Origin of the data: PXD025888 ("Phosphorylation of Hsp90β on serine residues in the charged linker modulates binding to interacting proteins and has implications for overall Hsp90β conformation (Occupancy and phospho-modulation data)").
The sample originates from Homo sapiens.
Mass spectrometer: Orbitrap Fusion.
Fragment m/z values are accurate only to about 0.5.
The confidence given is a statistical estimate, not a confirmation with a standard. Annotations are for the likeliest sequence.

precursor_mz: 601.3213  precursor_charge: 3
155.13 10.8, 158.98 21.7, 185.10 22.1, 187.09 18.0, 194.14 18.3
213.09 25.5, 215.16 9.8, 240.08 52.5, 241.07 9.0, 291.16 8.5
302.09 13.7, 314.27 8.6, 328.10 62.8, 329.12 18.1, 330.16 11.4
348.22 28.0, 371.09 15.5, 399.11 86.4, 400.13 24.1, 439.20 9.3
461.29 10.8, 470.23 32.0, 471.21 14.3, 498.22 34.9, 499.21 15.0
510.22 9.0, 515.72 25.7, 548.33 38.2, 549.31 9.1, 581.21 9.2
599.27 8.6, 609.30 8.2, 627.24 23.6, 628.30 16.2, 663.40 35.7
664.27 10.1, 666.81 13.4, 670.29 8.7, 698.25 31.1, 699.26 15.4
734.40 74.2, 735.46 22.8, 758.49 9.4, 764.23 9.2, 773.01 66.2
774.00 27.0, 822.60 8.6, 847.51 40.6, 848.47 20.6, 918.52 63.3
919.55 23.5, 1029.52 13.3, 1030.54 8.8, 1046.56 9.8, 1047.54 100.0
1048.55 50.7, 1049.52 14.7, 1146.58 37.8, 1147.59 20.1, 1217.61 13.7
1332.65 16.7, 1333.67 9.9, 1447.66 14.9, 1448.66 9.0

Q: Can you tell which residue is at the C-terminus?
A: Lysine (K).

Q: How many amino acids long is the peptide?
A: It contains 18 residues.

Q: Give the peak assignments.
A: 155.13: y1 +K(+8); 291.16: y2 +K(+8); 348.22: y3 +G; 461.29: y4 +L; 548.33: y5 +S; 663.40: y6 +D; 734.40: y7 +A; 847.51: y8 +L; 918.52: y9 +A; 1047.54: y10 +E; 1146.58: y11 +V; 1217.61: y12 +A; 609.30: y12++; 1332.65: y13 +D; 666.81: y13++; 1447.66: y14 +D; 773.01: y15++ +P; 822.60: y16++ +V; 158.98: b2 +GT; 470.23: b5 +VPD; 1029.52: y10-H2O; 240.08: b3-H2O; 549.31: y5 isotope; 664.27: y6 isotope; 735.46: y7 isotope; 848.47: y8 isotope; 919.55: y9 isotope; 1030.54: y10-H2O isotope; 1048.55: y10 isotope; 1147.59: y11 isotope; 1333.67: y13 isotope; 1448.66: y14 isotope

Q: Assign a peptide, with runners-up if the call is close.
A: GTVPDDAVEALADSLGK(+8)K(+8)
Conf.: 0.99